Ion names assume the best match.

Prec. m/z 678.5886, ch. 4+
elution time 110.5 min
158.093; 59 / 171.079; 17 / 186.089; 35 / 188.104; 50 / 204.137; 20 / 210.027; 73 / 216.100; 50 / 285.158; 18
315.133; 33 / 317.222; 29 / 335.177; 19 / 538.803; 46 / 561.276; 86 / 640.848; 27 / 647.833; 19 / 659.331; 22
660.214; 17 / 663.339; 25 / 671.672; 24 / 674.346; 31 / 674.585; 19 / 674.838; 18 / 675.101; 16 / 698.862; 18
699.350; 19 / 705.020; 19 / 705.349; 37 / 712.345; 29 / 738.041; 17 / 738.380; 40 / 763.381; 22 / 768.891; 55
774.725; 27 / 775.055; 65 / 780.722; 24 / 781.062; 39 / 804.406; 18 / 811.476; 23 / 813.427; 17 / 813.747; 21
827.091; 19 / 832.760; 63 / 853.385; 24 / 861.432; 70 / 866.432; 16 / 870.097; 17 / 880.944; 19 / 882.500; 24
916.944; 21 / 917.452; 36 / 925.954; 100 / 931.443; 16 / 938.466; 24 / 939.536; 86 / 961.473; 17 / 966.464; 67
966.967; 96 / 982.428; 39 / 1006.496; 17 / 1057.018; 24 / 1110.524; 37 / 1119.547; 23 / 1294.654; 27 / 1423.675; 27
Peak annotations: y3 +GLK at 317.22, y7 at 811.48, y8 +A at 882.50, y9 +G at 939.54, y10(2+) +H at 538.80, y12(2+) +GF at 640.85, y16(2+) at 880.94, y18(2+) +HN at 1006.50, y19(2+) +T at 1057.02, y19(3+) at 705.02, y20(3+) +V at 738.04, y21(3+) +Q at 780.72, y22(3+) +V at 813.75, y23(3+) +G at 832.76, y24(3+) +T at 866.43, b2 +NT at 216.10, b20(3+) at 712.35, a2 at 188.10, parent-NH3(4+) at 674.35, internal GVQ at 285.16, y19(3+) iso1 at 705.35, y20(3+) iso1 at 738.38, y21(3+) iso1 at 781.06
First choice: NTGVQVTHNHVEDGFHGAFSFLGLK (confidence 99%)
Calculated mass: 2710.3252 Da
Share of listed intensity explained: 35%
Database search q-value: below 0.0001
Observed mass: 2710.325 Da
Order not fixed by the main ion series: H8-N9, H10-D13, G14-F15, F19-S20, F21-L22, G23-K25
Looks chimeric with: NAENAIEALKEYEPEMGK (3+, m/z 679.33): b2 at 186.09, y2 at 204.14, b3 at 315.13, y3 at 335.18, y5 at 561.28, y7 at 853.39, y8 at 982.43, y9 at 1110.52

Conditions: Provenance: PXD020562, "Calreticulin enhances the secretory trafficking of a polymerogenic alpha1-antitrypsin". Origin (species): Homo sapiens. Experimental condition: strain: Huh7.5; material: hepatoma cells; treatment: transfected with eYFP-ATZ; extract: GFP-Trap pull-down of eYFP-ATZ. The protease here was trypsin. Peptide fragmentation: HCD.